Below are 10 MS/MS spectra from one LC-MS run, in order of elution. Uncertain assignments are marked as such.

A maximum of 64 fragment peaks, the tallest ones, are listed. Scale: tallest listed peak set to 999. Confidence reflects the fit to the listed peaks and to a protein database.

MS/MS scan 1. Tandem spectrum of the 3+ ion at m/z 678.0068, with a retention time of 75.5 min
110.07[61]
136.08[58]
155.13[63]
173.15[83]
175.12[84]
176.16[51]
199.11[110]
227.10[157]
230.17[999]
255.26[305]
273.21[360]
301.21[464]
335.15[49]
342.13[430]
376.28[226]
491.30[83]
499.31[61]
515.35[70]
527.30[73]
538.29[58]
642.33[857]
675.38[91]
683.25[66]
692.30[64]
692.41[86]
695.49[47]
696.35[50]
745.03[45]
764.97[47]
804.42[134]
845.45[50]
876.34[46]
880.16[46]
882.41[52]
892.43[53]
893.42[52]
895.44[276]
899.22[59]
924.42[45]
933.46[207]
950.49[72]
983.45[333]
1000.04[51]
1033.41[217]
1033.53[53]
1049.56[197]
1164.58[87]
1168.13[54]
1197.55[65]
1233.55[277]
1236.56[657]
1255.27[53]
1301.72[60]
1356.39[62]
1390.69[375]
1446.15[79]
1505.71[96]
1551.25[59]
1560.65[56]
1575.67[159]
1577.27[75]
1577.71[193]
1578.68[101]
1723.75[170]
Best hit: [+229.1629]-APEDPEDVD[+14.0157]EC[+57.0215]RK[+229.1629]
Match probability: 55%
Close rivals: [+229.1629]-APEDPEDVDE[+14.0157]C[+57.0215]RK[+229.1629] - 35%
Peak identities for the leading candidate:
230.17,whole tag
273.21,a1
301.21,b1
342.13,internal-PED
376.28,y1
499.31,a3
515.35,y2-NH3
527.30,b3
642.33,b4
675.38,y3-NH3
683.25,internal-PEDPED
692.41,y3
804.42,y4-NH3
933.46,y5-NH3
950.49,y5
983.45,b7
1049.56,y6
1164.58,y7
1390.69,y9
1505.71,y10

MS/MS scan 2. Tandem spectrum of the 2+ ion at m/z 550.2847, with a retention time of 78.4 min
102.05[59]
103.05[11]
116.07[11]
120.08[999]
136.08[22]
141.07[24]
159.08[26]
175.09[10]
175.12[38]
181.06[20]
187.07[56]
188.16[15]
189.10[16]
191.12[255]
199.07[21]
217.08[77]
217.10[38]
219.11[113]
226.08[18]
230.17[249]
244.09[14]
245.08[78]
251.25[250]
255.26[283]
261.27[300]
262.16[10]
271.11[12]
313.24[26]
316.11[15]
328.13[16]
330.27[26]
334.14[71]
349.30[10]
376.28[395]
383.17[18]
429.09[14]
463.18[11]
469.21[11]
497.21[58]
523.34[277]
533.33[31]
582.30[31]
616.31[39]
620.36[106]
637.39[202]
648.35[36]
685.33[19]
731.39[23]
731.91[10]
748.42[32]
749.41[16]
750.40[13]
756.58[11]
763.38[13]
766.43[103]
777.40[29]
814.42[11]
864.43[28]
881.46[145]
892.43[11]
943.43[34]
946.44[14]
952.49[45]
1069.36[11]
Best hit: FADENFK[+229.1629]
Match probability: 99%
Peak identities:
102.05,imm(E)
120.08,imm(F)
159.08,internal-AD-CO
187.07,internal-AD
191.12,a2
217.08,internal-DE-CO
219.11,b2
226.08,internal-EN-H2O
230.17,whole tag
244.09,internal-EN
245.08,internal-DE
316.11,internal-ADE
334.14,b3
376.28,y1
463.18,b4
523.34,y2
620.36,y3-NH3
637.39,y3
748.42,y4-H2O
766.43,y4
864.43,y5-NH3
881.46,y5
952.49,y6

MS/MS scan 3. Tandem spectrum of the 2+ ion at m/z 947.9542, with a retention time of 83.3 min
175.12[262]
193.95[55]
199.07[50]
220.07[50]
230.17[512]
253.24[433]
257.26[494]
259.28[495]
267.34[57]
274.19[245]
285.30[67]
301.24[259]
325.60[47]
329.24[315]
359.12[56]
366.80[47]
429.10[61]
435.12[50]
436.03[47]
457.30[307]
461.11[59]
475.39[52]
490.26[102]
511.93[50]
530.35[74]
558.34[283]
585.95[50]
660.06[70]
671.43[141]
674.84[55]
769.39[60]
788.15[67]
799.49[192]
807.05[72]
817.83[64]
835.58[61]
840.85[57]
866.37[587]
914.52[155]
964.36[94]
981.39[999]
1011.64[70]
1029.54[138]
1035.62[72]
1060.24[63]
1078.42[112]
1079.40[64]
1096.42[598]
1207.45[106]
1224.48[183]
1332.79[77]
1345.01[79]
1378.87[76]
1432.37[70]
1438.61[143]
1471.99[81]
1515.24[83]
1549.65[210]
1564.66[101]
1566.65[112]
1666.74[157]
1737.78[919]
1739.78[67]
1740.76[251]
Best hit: [+229.1629]-VQTLQN[+0.9840]DC[+57.0215]SESEVR
Match probability: 99%
Peak identities:
175.12,y1
230.17,whole tag
274.19,y2
301.24,a1
329.24,b1
359.12,internal-QN[+0.9840]D
457.30,b2
490.26,y4
530.35,a3
558.34,b3
671.43,b4
799.49,b5
866.37,y7
914.52,b6
964.36,y8-NH3
981.39,y8
1029.54,b7
1078.42,y9-H2O
1079.40,y9-NH3
1096.42,y9
1207.45,y10-NH3
1224.48,y10
1438.61,y12
1549.65,y13-NH3

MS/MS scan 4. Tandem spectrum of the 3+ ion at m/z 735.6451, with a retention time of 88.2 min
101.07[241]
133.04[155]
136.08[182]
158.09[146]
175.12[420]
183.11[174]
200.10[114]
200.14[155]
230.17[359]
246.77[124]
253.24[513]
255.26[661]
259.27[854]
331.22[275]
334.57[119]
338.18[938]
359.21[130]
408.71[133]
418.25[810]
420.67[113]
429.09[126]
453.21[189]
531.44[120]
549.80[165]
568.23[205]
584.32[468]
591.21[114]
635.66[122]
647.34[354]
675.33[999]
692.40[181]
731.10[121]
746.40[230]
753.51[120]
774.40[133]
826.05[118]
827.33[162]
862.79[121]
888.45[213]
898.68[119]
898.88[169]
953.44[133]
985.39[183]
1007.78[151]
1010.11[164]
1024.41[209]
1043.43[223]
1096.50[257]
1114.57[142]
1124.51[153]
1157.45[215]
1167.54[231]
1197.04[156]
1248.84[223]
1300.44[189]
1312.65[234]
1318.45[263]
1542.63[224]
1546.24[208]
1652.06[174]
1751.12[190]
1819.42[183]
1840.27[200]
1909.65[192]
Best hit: [+229.1629]-TSPC[+57.0215]VNC[+57.0215]N[+0.9840]GGTC[+57.0215]VDDYR
Match probability: 90%
Peak identities:
133.04,imm(C(cam))
136.08,imm(Y)
158.09,y1-NH3
175.12,y1
230.17,whole tag
331.22,b1
338.18,y2
418.25,b2
453.21,y3
568.23,y4
647.34,a4
675.33,b4
746.40,a5
774.40,b5
827.33,y6
888.45,b6
985.39,y8
1024.41,y9-H2O
1157.45,y10
1300.44,y11-NH3

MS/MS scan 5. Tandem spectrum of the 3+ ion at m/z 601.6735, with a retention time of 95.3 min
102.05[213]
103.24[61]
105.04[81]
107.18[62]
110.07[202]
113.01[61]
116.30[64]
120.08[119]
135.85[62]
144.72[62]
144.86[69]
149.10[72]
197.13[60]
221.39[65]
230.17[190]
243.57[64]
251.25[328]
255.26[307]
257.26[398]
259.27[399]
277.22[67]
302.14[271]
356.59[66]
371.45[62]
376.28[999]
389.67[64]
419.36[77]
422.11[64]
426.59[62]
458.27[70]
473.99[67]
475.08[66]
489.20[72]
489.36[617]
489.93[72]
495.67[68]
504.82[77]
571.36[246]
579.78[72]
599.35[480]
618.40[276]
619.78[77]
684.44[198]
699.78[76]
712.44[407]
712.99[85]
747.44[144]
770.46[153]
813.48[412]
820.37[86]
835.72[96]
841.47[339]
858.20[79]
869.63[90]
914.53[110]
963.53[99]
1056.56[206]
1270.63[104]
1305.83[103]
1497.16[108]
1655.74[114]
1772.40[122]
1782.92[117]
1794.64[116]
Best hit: LRESLLETNEEIK[+229.1629]
Match probability: 99%
Peak identities:
102.05,imm(E)
230.17,whole tag
376.28,y1
489.36,y2
571.36,a5
599.35,b5
618.40,y3
684.44,a6
712.44,b6
747.44,y4
813.48,a7
841.47,b7
1056.56,b9

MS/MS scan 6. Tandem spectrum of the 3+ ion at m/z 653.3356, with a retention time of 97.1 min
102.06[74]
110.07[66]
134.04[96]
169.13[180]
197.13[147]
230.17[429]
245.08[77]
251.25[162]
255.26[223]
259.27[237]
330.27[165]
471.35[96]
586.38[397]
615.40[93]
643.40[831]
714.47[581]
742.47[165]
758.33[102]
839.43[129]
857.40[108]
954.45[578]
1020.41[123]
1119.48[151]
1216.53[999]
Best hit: K[+229.1629]LDGVPVIREEDDED
Match probability: 85%
Close rivals: [+229.1629]-KLDGVPVIREEDDED - 10%
Peak identities for the leading candidate:
102.06,imm(E)
134.04,y1
169.13,internal-VP-CO
197.13,internal-VP
230.17,whole tag
245.08,y2-H2O
330.27,a1
471.35,b2
586.38,b3
615.40,a4
643.40,b4
714.47,a5
742.47,b5
1020.41,y8
1119.48,y9
1216.53,y10

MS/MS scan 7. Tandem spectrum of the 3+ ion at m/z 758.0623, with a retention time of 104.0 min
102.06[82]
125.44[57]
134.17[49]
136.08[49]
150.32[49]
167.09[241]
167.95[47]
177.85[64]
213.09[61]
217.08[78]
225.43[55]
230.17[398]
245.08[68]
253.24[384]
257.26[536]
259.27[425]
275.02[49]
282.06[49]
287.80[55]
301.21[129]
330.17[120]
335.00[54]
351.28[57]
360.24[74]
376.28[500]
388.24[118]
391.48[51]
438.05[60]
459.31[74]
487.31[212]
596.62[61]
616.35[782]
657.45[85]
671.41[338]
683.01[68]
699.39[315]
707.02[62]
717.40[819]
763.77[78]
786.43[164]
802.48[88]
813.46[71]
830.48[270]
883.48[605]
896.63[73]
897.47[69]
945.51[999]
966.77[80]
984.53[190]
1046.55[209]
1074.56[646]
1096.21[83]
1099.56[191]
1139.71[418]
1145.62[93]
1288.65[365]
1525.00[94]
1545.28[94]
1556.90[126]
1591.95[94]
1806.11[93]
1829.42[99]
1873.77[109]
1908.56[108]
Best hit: [+229.1629]-ASVETLDEVDTPDTH[+57.0215]K[+229.1629]
Match probability: 75%
Peak identities:
102.06,imm(E)
213.09,internal-PD
217.08,internal-DT
230.17,whole tag
245.08,internal-DE
301.21,b1
330.17,internal-VET
360.24,a2
376.28,y1
388.24,b2
459.31,a3
487.31,b3
616.35,b4
671.41,y3
699.39,b5-H2O
717.40,b5
786.43,y4
802.48,a6
830.48,b6
883.48,y5
945.51,b7
984.53,y6
1046.55,a8
1074.56,b8
1099.56,y7
1288.65,b10

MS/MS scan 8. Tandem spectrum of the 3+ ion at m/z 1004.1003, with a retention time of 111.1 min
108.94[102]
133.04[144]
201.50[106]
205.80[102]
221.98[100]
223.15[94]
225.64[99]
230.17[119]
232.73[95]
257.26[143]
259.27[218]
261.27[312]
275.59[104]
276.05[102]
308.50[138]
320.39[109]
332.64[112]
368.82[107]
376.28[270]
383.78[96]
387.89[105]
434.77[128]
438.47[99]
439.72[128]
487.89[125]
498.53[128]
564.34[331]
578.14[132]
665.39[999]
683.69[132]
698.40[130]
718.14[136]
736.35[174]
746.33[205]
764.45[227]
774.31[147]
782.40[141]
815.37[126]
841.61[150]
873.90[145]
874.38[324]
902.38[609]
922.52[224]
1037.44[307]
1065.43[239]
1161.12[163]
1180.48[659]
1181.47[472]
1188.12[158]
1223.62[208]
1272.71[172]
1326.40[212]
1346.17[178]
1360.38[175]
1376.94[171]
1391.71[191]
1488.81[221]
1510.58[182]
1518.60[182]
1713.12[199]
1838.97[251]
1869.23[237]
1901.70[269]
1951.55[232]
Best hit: DRENC[+57.0215]VQYDC[+57.0215]QSMTDADGTVTGMK[+229.1629]
Match probability: 90%
Peak identities:
133.04,imm(C(cam))
230.17,whole tag
376.28,y1
564.34,y3
665.39,y4
746.33,a6
764.45,y5
774.31,b6
874.38,a7
902.38,b7
922.52,y7
1037.44,a8
1065.43,b8
1180.48,b9
1223.62,y10

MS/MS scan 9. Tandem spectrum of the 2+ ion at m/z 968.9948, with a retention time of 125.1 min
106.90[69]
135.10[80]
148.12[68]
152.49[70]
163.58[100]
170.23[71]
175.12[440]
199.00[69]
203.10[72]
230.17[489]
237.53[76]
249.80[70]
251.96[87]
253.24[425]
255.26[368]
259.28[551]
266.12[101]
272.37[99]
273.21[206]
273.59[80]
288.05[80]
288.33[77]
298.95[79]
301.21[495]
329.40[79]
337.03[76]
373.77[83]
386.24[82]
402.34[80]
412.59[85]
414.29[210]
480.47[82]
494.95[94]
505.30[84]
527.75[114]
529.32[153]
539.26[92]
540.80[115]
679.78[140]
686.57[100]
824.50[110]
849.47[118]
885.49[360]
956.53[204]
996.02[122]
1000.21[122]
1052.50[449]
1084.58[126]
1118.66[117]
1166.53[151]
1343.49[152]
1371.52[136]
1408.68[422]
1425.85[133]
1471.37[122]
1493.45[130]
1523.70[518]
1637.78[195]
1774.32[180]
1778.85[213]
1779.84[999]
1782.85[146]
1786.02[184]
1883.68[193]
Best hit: [+229.1629]-AIN[+0.9840]ELNAQYATEVDR
Match probability: 99%
Peak identities:
175.12,y1
230.17,whole tag
273.21,a1
301.21,b1
414.29,b2
529.32,b3
885.49,b6
956.53,b7
1052.50,y9
1084.58,b8
1166.53,y10
1408.68,y12
1523.70,y13

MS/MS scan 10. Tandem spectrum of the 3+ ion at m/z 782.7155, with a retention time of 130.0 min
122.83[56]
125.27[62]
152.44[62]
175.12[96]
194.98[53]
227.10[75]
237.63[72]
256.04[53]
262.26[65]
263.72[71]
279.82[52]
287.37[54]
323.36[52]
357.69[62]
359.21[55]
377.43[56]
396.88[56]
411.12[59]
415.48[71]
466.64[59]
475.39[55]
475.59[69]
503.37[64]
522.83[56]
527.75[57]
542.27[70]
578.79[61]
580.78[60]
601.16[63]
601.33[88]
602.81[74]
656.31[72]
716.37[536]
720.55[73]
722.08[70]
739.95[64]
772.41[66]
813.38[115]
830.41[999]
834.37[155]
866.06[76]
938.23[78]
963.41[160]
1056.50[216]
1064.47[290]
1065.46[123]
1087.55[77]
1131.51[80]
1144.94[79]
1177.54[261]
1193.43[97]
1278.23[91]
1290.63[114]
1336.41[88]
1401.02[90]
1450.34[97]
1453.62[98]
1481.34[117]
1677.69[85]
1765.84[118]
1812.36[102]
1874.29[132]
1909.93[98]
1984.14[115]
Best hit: [+229.1629]-EIEN[+0.9840]NPELLTEYEEHTR
Match probability: 98%
Peak identities:
175.12,y1
227.10,internal-PE
359.21,b1
542.27,y4
601.33,b3
716.37,b4
813.38,b5-NH3
830.41,b5
834.37,y6
963.41,y7
1056.50,b7
1064.47,y8
1177.54,y9
1290.63,y10

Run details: Organism of origin: Mytilus galloprovincialis. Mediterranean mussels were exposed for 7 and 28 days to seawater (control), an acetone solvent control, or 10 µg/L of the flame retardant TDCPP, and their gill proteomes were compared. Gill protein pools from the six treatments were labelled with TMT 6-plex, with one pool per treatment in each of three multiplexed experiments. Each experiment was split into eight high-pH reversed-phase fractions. Experimental condition: run type: fraction series; material: gills; mixed conditions: control, solvent control (acetone) and TDCPP 10 µg/L at 7 and 28 days; extract: high pH reversed-phase peptide fraction; fraction: fraction 1. Digested with trypsin. Instrument of acquisition: LTQ Orbitrap Elite.